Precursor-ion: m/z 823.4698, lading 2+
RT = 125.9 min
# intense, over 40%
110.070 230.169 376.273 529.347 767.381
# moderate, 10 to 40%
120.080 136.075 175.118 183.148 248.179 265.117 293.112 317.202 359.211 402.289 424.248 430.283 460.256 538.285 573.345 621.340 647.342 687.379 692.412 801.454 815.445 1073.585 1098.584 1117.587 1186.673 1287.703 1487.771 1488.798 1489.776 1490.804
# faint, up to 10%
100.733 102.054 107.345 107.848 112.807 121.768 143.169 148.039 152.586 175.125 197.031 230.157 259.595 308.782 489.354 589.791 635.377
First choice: [+229.1629]-ETLNLTSELLQR
Match probability: 0.99
PTMs: a TMT 6/10/11-plex tag on the N-terminus
Monoisotopic mass: 1644.9249 Da
Precursor mass error: +0.1 ppm
Share of listed intensity explained: 39%
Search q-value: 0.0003
Organism: Felis catus
Precursor neutral mass: 1644.925 Da
Order not fixed by the main ion series: L5-E8, L9-Q11
Identified fragments: 102.054: imm. E, 175.118: y1, 230.169: whole tag, 359.211: b1, 460.256: b2, 529.347: y4, 573.345: b3, 687.379: b4, 1073.585: y9, 1117.587: b8, 1186.673: y10, 1287.703: y11

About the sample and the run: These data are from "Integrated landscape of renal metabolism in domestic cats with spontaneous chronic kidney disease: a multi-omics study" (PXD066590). This one is from Felis catus. Conditions of this sample: material: kidney cortex. The peptides result from digestion with trypsin. Instrument | Orbitrap Fusion Lumos.